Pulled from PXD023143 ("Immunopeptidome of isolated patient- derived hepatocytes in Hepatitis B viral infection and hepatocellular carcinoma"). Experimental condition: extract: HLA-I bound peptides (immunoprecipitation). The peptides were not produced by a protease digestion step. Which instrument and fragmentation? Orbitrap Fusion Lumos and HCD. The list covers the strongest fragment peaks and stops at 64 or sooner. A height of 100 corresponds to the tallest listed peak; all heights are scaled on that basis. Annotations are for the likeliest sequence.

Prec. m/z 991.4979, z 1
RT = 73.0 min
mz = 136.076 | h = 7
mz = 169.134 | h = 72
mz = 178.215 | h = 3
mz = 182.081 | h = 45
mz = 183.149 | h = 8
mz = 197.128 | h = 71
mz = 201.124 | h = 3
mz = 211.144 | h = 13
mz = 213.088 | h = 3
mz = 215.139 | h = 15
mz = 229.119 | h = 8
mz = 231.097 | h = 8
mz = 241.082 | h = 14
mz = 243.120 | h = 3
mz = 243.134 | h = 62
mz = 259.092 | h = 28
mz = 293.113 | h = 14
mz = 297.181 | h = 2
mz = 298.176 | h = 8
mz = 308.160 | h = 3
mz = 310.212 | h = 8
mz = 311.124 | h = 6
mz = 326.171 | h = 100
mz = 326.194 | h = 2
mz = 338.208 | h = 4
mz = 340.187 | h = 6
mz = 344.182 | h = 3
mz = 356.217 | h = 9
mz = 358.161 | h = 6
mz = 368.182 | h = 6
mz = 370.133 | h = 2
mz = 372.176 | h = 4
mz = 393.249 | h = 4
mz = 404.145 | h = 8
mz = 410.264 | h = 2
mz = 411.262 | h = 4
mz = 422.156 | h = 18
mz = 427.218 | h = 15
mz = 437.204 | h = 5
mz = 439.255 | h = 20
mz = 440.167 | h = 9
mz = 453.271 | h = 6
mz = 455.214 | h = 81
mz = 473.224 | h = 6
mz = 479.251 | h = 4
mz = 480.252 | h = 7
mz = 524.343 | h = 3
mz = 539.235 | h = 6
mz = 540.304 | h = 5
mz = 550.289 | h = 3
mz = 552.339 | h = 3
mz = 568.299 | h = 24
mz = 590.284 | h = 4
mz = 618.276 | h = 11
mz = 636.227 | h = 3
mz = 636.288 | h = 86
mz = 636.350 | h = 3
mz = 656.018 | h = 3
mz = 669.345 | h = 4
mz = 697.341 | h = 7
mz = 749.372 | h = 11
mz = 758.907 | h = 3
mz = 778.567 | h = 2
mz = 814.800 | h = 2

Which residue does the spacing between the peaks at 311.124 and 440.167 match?
It works out to 129.043, which fits glutamate (E) (residue mass 129.043).

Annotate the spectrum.
182.081 = y1+ | 311.124 = y2+ | 440.167 = y3+ | 539.235 = y4+ | 636.288 = y5+ | 749.372 = y6+ | 243.134 = b2+ | 356.217 = b3+ | 453.271 = b4+ | 552.339 = b5+ | 293.113 = y2-H2O+ | 422.156 = y3-H2O+ | 618.276 = y5-H2O+ | 215.139 = a2+ | 524.343 = a5+ | 308.160 = int(PVE-H2O) | 310.212 = int(IPV) | 326.171 = int(PVE) | 340.187 = int(EIP) | 358.161 = int(VEE) | 439.255 = int(EIPV) | 455.214 = int(PVEE) | 136.076 = imm(Y)

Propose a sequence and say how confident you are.
LEIPVEEY, almost certain

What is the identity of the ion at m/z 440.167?
The annotation at m/z 440.167 is y3+, which stands for the last 3 residues (EEY), charge 1+.

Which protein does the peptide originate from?
Unconventional myosin-Ib (MYO1B, O43795), residues 671 to 678.